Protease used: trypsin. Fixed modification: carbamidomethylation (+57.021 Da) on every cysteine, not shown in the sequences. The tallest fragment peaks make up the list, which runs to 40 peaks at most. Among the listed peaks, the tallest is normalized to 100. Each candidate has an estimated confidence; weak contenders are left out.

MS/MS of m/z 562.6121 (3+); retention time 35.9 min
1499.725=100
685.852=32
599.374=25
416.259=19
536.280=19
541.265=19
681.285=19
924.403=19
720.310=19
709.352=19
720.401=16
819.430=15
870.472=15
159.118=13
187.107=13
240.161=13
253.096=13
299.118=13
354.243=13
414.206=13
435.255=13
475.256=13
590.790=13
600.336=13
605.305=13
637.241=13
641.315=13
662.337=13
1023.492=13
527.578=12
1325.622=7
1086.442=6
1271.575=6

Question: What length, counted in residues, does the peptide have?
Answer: The peptide has 15 residues.

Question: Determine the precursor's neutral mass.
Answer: M = (m/z − 1.00728) × 3 = 1684.814 Da.

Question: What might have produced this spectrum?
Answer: SVEALDHDGVVEM[+15.9949]IR - 0.99

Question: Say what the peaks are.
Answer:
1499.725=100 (y13)
685.852=32 (y12++)
599.374=25 (unassigned)
416.259=19 (unassigned)
536.280=19 (y9++)
541.265=19 (unassigned)
681.285=19 (unassigned)
924.403=19 (b9)
720.310=19 (unassigned)
709.352=19 (unassigned)
720.401=16 (unassigned)
819.430=15 (y7)
870.472=15 (y8-CH4SO)
159.118=13 (a2)
187.107=13 (b2)
240.161=13 (unassigned)
253.096=13 (int DH)
299.118=13 (unassigned)
354.243=13 (unassigned)
414.206=13 (unassigned)
435.255=13 (y3)
475.256=13 (unassigned)
590.790=13 (unassigned)
600.336=13 (unassigned)
605.305=13 (unassigned)
637.241=13 (unassigned)
641.315=13 (y11-H2O++)
662.337=13 (unassigned)
1023.492=13 (b10)
527.578=12 (unassigned)
1325.622=7 (unassigned)
1086.442=6 (unassigned)
1271.575=6 (unassigned)